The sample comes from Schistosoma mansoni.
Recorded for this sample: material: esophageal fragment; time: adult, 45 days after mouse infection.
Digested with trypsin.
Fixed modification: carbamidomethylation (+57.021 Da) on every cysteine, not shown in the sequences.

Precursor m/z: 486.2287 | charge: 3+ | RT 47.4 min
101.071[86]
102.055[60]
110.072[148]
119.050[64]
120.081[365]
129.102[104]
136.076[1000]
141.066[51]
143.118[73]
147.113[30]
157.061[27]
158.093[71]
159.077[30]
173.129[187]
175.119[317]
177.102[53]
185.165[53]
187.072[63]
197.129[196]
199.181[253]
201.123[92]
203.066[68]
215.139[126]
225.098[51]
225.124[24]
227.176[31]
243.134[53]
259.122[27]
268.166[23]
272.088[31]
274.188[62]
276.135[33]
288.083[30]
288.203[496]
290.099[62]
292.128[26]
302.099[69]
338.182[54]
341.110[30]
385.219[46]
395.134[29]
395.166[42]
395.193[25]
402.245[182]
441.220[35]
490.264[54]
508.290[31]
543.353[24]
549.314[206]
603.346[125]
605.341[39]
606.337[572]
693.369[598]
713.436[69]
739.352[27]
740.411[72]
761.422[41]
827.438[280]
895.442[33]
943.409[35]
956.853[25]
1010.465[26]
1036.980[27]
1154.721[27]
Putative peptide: ELADDGYSGFQVR - very high
Elemental formula: C63H93N17O23; Precursor error: +0.9 ppm; Backbone bonds with an ion: 7 of 12; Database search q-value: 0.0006; Protein's organism: Schistosoma mansoni
Peak assignments:
175.12 → y_1
274.19 → y_2
402.25 → y_3
549.31 → y_4
606.34 → y_5
693.37 → y_6
243.13 → b_2
158.09 → y_1-NH3
385.22 → y_3-NH3
338.18 → y_6-H2O++
895.44 → y_8-H2O
1010.47 → y_9-H2O
225.12 → b_2-H2O
102.06 → a_1
215.14 → a_2
159.08 → int(AD-CO)
187.07 → int(AD)
276.14 → int(FQ)
288.08 → int(DDG)
292.13 → int(SGF)
302.10 → int(ADD)
101.07 → Q immonium
120.08 → F immonium
136.08 → Y immonium